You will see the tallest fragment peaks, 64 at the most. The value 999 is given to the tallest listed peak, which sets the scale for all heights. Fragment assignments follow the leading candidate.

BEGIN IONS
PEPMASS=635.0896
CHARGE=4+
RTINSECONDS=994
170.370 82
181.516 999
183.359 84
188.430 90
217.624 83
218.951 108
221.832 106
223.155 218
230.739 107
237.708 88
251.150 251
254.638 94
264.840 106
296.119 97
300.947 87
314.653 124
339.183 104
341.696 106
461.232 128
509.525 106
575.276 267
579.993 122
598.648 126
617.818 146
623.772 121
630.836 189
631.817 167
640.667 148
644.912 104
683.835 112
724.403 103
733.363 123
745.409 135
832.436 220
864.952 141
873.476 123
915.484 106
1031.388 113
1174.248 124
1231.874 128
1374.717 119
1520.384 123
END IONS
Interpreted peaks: 745.409 y7, 832.436 y8 +S, 251.150 b2 +HL, 461.232 b7^2+, 575.276 b9^2+ +NN, 631.817 b10^2+ +I, 223.155 a2, 630.836 precursor-NH3^4+
Rank 1: HLLYEHQNNITTLKSDGELALK
Confidence: 0.90
Other contenders: none in contention
Modifications: none
Elemental formula: C112H181N31O36
Error: +0.3 ppm
Intensity explained: 25%
Source protein: Dynein regulatory complex subunit 4 (DRC4, Q7XJ96)
Species: Chlamydomonas reinhardtii
Measured neutral mass: 2536.329 Da
Residues the ladder does not order: H1-L2, L3-Q7, T11-K14, D16-K22

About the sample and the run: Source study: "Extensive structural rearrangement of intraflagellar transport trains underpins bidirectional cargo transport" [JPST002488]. Derived from Chlamydomonas reinhardtii. Enzymatic digestion was performed using trypsin. MS instrument: Orbitrap Eclipse.